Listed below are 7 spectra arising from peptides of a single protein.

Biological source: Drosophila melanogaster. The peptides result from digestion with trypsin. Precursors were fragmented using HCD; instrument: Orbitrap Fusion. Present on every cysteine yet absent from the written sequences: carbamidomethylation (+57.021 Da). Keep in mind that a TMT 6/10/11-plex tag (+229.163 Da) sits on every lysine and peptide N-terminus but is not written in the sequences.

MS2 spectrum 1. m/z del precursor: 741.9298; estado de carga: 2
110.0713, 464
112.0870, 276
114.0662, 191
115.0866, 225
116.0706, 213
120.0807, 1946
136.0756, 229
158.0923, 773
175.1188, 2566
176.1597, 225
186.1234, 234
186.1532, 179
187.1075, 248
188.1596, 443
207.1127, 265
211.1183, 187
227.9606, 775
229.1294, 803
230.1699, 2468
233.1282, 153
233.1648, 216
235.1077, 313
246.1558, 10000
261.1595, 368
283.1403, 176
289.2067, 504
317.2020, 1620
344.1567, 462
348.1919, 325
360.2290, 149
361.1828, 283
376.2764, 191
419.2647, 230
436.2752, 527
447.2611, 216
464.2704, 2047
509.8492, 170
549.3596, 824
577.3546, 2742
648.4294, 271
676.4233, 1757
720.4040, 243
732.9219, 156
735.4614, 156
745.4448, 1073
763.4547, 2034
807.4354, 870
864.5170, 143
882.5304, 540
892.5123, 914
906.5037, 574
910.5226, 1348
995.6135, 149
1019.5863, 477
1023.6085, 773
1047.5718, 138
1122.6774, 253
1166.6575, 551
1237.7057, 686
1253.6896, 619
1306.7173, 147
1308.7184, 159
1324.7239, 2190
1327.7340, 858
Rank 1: SFLVSFLVDAR
How sure: 0.99
Also possible: none
Peaks accounted for: 175.1188 -> y(1), 246.1558 -> y(2), 361.1828 -> y(3), 720.4040 -> y(6), 807.4354 -> y(7), 906.5037 -> y(8), 1019.5863 -> y(9), 1166.6575 -> y(10), 317.2020 -> b(1), 464.2704 -> b(2), 577.3546 -> b(3), 676.4233 -> b(4), 763.4547 -> b(5), 910.5226 -> b(6), 1023.6085 -> b(7), 1122.6774 -> b(8), 1237.7057 -> b(9), 158.0923 -> y(1)-NH3, 229.1294 -> y(2)-NH3, 344.1567 -> y(3)-NH3, 745.4448 -> b(5)-H2O, 892.5123 -> b(6)-H2O, 289.2067 -> a(1), 436.2752 -> a(2), 549.3596 -> a(3), 648.4294 -> a(4), 735.4614 -> a(5), 882.5304 -> a(6), 995.6135 -> a(7), 732.9219 -> precursor-H2O(2+), 187.1075 -> internal-VS, 207.1127 -> internal-SF-CO, 233.1648 -> internal-FL-CO, 235.1077 -> internal-SF, 261.1595 -> internal-FL, 348.1919 -> internal-SFL, 360.2290 -> internal-FLV, 447.2611 -> internal-FLVS, 112.0870 -> Imm-R-NH3, 120.0807 -> Imm-F, 230.1699 -> intact tag

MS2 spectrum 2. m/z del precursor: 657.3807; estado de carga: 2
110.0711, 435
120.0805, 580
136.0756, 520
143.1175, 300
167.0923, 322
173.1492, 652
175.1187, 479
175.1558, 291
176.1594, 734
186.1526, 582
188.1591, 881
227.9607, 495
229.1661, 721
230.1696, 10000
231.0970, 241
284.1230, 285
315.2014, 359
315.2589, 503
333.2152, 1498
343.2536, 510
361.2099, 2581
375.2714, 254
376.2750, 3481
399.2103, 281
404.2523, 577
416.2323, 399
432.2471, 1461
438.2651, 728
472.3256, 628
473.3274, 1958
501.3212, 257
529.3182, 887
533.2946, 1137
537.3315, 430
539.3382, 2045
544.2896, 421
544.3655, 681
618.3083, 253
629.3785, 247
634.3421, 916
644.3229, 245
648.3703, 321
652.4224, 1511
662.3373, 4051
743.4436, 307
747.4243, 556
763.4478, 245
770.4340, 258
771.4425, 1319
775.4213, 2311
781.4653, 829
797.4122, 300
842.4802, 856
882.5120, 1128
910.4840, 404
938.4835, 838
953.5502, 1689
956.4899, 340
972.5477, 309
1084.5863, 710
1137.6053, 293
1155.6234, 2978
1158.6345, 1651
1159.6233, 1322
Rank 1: MATELYK
How sure: 0.99
Also possible: none
Peaks accounted for: 376.2750 -> y(1), 539.3382 -> y(2), 652.4224 -> y(3), 781.4653 -> y(4), 882.5120 -> y(5), 953.5502 -> y(6), 361.2099 -> b(1), 432.2471 -> b(2), 533.2946 -> b(3), 662.3373 -> b(4), 775.4213 -> b(5), 938.4835 -> b(6), 763.4478 -> y(4)-H2O, 644.3229 -> b(4)-H2O, 333.2152 -> a(1), 404.2523 -> a(2), 634.3421 -> a(4), 747.4243 -> a(5), 910.4840 -> a(6), 648.3703 -> precursor-H2O(2+), 231.0970 -> internal-TE, 136.0756 -> Imm-Y, 230.1696 -> intact tag

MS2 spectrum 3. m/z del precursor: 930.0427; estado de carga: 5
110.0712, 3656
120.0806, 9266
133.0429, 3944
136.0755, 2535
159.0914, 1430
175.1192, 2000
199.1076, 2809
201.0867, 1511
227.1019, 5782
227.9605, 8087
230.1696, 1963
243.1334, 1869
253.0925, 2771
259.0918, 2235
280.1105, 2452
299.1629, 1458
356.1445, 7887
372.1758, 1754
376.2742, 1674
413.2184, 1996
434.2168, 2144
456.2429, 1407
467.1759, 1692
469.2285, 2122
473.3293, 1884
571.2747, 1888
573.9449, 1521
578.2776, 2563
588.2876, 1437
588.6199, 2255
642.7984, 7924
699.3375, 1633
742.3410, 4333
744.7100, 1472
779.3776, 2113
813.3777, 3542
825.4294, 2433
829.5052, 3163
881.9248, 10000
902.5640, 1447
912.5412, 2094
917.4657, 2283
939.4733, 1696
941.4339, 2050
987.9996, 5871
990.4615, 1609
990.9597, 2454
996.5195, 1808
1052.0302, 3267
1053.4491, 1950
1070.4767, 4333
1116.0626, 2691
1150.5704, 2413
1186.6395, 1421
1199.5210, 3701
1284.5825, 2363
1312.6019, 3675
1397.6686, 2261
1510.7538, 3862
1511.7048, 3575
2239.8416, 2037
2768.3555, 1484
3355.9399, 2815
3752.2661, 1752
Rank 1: EHTIDNSEEIIHDVLQQCFEPEEIAQLEEQAGNHVCR
How sure: 0.99
Also possible: none
Peaks accounted for: 175.1192 -> y(1), 434.2168 -> y(3), 571.2747 -> y(4), 742.3410 -> y(6), 813.3777 -> y(7), 941.4339 -> y(8), 1070.4767 -> y(9), 1199.5210 -> y(10), 1312.6019 -> y(11), 1511.7048 -> y(13), 990.4615 -> y(17)(2+), 299.1629 -> b(3)(2+), 825.4294 -> b(5), 413.2184 -> b(5)(2+), 939.4733 -> b(6), 578.2776 -> b(8)(2+), 1284.5825 -> b(9), 642.7984 -> b(9)(2+), 1397.6686 -> b(10), 699.3375 -> b(10)(2+), 1510.7538 -> b(11), 881.9248 -> b(13)(2+), 588.2876 -> b(13)(3+), 987.9996 -> b(15)(2+), 1052.0302 -> b(16)(2+), 1116.0626 -> b(17)(2+), 1053.4491 -> y(9)-NH3, 199.1076 -> internal-EP-CO, 227.1019 -> internal-EP, 243.1334 -> internal-EI, 253.0925 -> internal-HD, 259.0918 -> internal-EE, 356.1445 -> internal-EPE, 372.1758 -> internal-EEI, 456.2429 -> internal-DVLQ, 469.2285 -> internal-PEEI, 110.0712 -> Imm-H, 120.0806 -> Imm-F, 133.0429 -> Imm-C(cam), 230.1696 -> intact tag, 588.6199 -> b(13)(3+) M+1, 990.9597 -> y(17)(2+) M+1

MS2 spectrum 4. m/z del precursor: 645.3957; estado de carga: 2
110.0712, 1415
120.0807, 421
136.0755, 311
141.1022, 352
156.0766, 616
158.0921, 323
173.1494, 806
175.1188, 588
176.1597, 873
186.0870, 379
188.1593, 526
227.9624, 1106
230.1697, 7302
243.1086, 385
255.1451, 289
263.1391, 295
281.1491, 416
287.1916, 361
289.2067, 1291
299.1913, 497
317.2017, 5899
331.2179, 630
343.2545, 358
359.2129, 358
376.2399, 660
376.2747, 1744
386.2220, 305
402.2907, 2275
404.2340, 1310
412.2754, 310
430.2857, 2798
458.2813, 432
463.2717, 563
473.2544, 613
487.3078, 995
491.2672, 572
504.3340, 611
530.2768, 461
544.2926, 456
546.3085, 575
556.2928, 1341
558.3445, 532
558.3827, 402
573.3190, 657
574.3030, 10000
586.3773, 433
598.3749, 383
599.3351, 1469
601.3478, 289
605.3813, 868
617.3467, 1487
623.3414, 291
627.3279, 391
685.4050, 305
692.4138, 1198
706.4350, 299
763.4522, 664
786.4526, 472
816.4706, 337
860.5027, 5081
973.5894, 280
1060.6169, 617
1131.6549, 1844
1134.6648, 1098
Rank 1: SIPASTQK
How sure: 0.99
Also possible: none
Peaks accounted for: 376.2747 -> y(1), 504.3340 -> y(2), 605.3813 -> y(3), 692.4138 -> y(4), 763.4522 -> y(5), 860.5027 -> y(6), 973.5894 -> y(7), 317.2017 -> b(1), 430.2857 -> b(2), 598.3749 -> b(4), 685.4050 -> b(5), 786.4526 -> b(6), 487.3078 -> y(2)-NH3, 412.2754 -> b(2)-H2O, 289.2067 -> a(1), 402.2907 -> a(2), 230.1697 -> intact tag

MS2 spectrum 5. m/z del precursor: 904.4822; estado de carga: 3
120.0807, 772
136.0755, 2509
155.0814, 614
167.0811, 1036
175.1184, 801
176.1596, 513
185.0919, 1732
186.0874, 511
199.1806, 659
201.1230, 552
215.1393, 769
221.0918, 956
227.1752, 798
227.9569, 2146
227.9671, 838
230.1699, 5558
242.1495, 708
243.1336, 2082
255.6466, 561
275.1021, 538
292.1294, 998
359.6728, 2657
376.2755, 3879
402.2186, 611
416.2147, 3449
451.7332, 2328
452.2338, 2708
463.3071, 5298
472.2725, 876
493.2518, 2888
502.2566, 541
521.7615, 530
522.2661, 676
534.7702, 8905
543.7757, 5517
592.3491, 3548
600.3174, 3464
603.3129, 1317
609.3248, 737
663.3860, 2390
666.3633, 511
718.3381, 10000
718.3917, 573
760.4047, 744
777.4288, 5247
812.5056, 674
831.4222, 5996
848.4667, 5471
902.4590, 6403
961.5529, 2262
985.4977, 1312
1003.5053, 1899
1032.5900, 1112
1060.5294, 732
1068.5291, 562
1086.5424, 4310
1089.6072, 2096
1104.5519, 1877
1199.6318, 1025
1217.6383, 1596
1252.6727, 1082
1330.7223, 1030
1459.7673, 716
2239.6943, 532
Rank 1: NQMDIATTLLEYGALANAESK
How sure: 0.99
Also possible: none
Peaks accounted for: 376.2755 -> y(1), 463.3071 -> y(2), 592.3491 -> y(3), 663.3860 -> y(4), 777.4288 -> y(5), 848.4667 -> y(6), 961.5529 -> y(7), 1032.5900 -> y(8), 1089.6072 -> y(9), 1252.6727 -> y(10), 472.2725 -> b(2), 603.3129 -> b(3), 718.3381 -> b(4), 831.4222 -> b(5), 902.4590 -> b(6), 1003.5053 -> b(7), 1104.5519 -> b(8), 1217.6383 -> b(9), 1330.7223 -> b(10), 1459.7673 -> b(11), 760.4047 -> y(5)-NH3, 985.4977 -> b(7)-H2O, 1086.5424 -> b(8)-H2O, 1199.6318 -> b(9)-H2O, 186.0874 -> internal-AN, 199.1806 -> internal-LL-CO, 215.1393 -> internal-TL, 221.0918 -> internal-YG, 227.1752 -> internal-LL, 242.1495 -> internal-GAL, 243.1336 -> internal-LE, 292.1294 -> internal-YGA, 136.0755 -> Imm-Y, 230.1699 -> intact tag

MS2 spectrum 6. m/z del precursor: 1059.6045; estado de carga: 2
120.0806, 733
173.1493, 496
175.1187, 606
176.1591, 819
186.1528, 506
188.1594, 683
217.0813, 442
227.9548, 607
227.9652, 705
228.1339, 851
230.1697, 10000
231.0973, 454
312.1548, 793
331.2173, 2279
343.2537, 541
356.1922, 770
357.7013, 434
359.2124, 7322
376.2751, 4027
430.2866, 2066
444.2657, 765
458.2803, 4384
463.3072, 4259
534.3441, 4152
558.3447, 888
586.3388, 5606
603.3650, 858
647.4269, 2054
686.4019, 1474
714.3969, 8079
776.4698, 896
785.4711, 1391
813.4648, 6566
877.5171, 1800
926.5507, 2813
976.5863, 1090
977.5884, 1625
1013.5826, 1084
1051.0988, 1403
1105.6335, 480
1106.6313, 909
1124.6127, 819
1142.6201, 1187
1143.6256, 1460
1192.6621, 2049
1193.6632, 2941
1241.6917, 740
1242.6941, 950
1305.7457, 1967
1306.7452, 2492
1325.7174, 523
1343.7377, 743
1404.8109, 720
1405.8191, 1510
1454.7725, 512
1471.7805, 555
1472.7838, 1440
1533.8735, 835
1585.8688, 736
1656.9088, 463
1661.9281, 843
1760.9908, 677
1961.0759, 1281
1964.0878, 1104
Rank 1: EVQQVISEVTEIASK
How sure: 0.99
Also possible: none
Peaks accounted for: 376.2751 -> y(1), 463.3072 -> y(2), 534.3441 -> y(3), 647.4269 -> y(4), 776.4698 -> y(5), 877.5171 -> y(6), 976.5863 -> y(7), 1105.6335 -> y(8), 1192.6621 -> y(9), 1305.7457 -> y(10), 1404.8109 -> y(11), 359.2124 -> b(1), 458.2803 -> b(2), 586.3388 -> b(3), 714.3969 -> b(4), 813.4648 -> b(5), 926.5507 -> b(6), 1013.5826 -> b(7), 1142.6201 -> b(8), 1241.6917 -> b(9), 1471.7805 -> b(11), 1124.6127 -> b(8)-H2O, 1325.7174 -> b(10)-NH3, 331.2173 -> a(1), 430.2866 -> a(2), 558.3447 -> a(3), 686.4019 -> a(4), 785.4711 -> a(5), 1051.0988 -> precursor-NH3(2+), 217.0813 -> internal-SE, 228.1339 -> internal-VQ, 231.0973 -> internal-TE, 356.1922 -> internal-VQQ, 230.1697 -> intact tag, 1143.6256 -> b(8) M+1, 1193.6632 -> y(9) M+1, 1242.6941 -> b(9) M+1, 1306.7452 -> y(10) M+1

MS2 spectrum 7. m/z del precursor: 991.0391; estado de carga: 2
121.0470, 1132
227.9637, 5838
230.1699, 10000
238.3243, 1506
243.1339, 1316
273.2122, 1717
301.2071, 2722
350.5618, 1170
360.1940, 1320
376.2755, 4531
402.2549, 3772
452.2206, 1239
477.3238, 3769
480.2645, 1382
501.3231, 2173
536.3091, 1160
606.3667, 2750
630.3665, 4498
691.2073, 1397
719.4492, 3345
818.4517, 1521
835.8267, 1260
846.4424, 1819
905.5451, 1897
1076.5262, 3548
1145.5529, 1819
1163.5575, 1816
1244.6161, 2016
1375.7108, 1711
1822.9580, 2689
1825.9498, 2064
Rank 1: ATVESETESVLETK
How sure: 0.99
Also possible: none
Peaks accounted for: 376.2755 -> y(1), 477.3238 -> y(2), 606.3667 -> y(3), 719.4492 -> y(4), 905.5451 -> y(6), 301.2071 -> b(1), 402.2549 -> b(2), 501.3231 -> b(3), 630.3665 -> b(4), 846.4424 -> b(6), 1076.5262 -> b(8), 1163.5575 -> b(9), 1375.7108 -> b(11), 1145.5529 -> b(9)-H2O, 1244.6161 -> b(10)-H2O, 273.2122 -> a(1), 243.1339 -> internal-LE, 230.1699 -> intact tag

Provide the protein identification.
Ankyrin 2, isoform U (Ank2, M9MRX4).